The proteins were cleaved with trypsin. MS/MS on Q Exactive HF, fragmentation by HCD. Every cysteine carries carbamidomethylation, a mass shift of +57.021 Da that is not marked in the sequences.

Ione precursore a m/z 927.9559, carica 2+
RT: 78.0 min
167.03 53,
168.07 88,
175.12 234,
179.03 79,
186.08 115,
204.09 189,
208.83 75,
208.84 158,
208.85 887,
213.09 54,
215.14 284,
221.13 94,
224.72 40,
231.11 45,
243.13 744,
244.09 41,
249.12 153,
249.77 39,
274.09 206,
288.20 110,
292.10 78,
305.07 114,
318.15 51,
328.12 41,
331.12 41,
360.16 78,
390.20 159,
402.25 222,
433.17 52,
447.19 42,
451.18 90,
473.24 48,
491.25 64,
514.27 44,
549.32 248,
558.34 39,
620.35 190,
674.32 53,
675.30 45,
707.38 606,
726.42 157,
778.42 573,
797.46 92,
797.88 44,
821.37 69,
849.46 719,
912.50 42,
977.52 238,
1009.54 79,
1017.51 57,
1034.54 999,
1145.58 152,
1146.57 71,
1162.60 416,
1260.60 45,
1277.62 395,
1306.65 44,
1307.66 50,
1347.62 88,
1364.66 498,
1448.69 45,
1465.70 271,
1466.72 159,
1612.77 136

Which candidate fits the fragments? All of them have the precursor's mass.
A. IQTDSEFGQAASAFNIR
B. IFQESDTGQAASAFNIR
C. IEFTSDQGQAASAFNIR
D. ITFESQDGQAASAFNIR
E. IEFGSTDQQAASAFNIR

The answer is C, IEFTSDQGQAASAFNIR. Matched b and y ions: 11 for A, 12 for B, 19 for C, 15 for D and 13 for E.

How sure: 99%
Peak assignments: 175.12 = y1, 215.14 = a2, 221.13 = FT-CO internal, 231.11 = FT-H2O internal, 243.13 = b2, 244.09 = DQ internal, 249.12 = FT internal, 288.20 = y2, 331.12 = SDQ internal, 390.20 = b3, 402.25 = y3, 451.18 = FTSD internal, 473.24 = b4-H2O, 491.25 = b4, 549.32 = y4, 620.35 = y5, 674.32 = y13-NH3^2, 675.30 = b6-H2O, 707.38 = y6, 778.42 = y7, 797.88 = y15-H2O^2, 821.37 = b7, 849.46 = y8, 977.52 = y9, 1017.51 = y10-NH3, 1034.54 = y10, 1145.58 = y11-NH3, 1162.60 = y11, 1260.60 = y12-NH3, 1277.62 = y12, 1347.62 = y13-NH3, 1364.66 = y13, 1448.69 = y14-NH3, 1465.70 = y14, 1612.77 = y15